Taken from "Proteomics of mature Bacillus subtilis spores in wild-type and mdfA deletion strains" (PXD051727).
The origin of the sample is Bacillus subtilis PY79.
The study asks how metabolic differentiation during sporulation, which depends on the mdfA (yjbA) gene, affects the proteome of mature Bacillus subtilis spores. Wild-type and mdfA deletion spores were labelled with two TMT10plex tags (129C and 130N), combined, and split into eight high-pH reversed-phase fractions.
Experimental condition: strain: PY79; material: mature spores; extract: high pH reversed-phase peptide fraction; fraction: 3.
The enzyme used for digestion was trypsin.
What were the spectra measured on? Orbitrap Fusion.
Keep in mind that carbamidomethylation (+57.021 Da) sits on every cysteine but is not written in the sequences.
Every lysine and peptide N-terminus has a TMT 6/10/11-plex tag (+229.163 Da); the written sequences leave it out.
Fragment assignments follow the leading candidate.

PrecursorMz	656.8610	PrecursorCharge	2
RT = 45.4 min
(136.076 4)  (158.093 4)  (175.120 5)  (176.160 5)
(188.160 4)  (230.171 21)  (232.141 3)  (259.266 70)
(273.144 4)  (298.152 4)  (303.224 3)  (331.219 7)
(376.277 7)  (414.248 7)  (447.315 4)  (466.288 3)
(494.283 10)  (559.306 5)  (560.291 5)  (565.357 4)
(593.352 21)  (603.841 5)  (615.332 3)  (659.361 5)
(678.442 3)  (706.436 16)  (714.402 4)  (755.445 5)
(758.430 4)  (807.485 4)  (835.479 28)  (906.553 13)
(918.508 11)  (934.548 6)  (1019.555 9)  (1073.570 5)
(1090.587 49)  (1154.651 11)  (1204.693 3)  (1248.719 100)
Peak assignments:
- 175.120: y1 +R
- 232.141: y2 +G
- 331.219: b1 +T
- 494.283: b2 +Y
- 593.352: b3 +V
- 706.436: b4 +I
- 835.479: b5 +E
- 934.548: b6 +V
- 158.093: y1-NH3
- 414.248: y4-CH4SO
- 755.445: y7-CH4SO
- 918.508: y8-CH4SO
- 303.224: a1
- 466.288: a2
- 565.357: a3
- 678.442: a4
- 807.485: a5
- 906.553: a6
- 136.076: Imm-Y
- 230.171: cleaved tag
Candidates:
#1 TYVIEVM[+15.9949]GR (99%)
Modified residues: oxidation on M7 | Chemical formula: C55[13C]4H98N13[15N]O17S | Share of listed intensity explained: 37% | Cleavages seen: 8 of 8 | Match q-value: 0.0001 | Protein match: ATP-dependent 6-phosphofructokinase (pfkA, O34529) | Taxon: Bacillus subtilis | Observed mass: 1311.707 Da | Stretches of unproven order: none